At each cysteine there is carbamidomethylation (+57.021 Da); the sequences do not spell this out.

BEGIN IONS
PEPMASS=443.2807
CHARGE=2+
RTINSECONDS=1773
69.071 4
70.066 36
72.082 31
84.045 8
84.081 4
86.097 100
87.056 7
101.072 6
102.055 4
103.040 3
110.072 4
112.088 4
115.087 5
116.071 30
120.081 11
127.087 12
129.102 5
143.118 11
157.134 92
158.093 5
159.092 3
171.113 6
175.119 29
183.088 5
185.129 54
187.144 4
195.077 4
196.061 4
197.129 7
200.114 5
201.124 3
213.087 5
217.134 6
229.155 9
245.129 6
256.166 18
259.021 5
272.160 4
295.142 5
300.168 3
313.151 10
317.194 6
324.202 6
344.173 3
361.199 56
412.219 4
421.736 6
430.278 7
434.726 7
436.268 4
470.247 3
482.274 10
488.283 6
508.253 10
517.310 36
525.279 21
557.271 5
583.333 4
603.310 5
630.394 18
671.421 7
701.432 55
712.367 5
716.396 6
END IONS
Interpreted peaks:
- y1, 175.119
- y3, 317.194
- y4, 430.278
- y5, 517.310
- y6, 630.394
- y7, 701.432
- b2, 185.129
- b3, 256.166
- y1-NH3, 158.093
- y3-NH3, 300.168
- a2, 157.134
- int(LS), 201.124
- int(ALS), 272.160
- L/I immonium, 86.097
- R-NH3 immonium, 112.088
Match: AIALSLAAR (prob. 99%)
Calculated mass: 884.5444 Da; Explained intensity: 50%; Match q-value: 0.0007

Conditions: The sample was sourced from Candidatus Nitrospira inopinata. Proteins were cut into peptides with trypsin. Instrument: Q Exactive HF (fragmentation by HCD).